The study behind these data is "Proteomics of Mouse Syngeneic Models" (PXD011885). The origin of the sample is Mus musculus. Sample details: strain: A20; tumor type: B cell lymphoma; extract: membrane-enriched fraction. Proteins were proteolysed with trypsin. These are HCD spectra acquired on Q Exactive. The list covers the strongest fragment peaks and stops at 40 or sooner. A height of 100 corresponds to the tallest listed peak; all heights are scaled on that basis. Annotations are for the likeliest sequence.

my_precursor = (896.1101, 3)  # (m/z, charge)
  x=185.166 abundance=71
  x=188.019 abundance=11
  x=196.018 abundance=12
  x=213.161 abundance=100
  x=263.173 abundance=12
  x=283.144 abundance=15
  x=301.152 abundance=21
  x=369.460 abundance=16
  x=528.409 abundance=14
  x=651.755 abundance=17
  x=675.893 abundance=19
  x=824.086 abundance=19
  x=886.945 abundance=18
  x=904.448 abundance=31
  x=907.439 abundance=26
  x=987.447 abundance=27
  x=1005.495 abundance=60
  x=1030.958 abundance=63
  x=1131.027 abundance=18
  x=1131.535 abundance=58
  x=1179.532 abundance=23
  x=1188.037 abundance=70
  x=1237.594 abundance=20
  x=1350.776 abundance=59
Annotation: 213.161 -> b2, 185.166 -> a2, 1188.037 -> y20++, 1030.958 -> y17++, 1005.495 -> y8, 904.448 -> y7, 987.447 -> y16++, 907.439 -> y15++, 1179.532 -> y20-NH3++, 301.152 -> VNS internal, 1237.594 -> y21++, 1131.027 -> y19++
Plausible peptides: {"VLVNSLSC(+57.02)DQSTTYLTHC(+57.02)FATLR": "90%"}
Error: +7.2 ppm | Backbone bonds with an ion: 8 of 22 | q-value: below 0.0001 | Taxon: Mus musculus | Precursor neutral mass: 2685.308 Da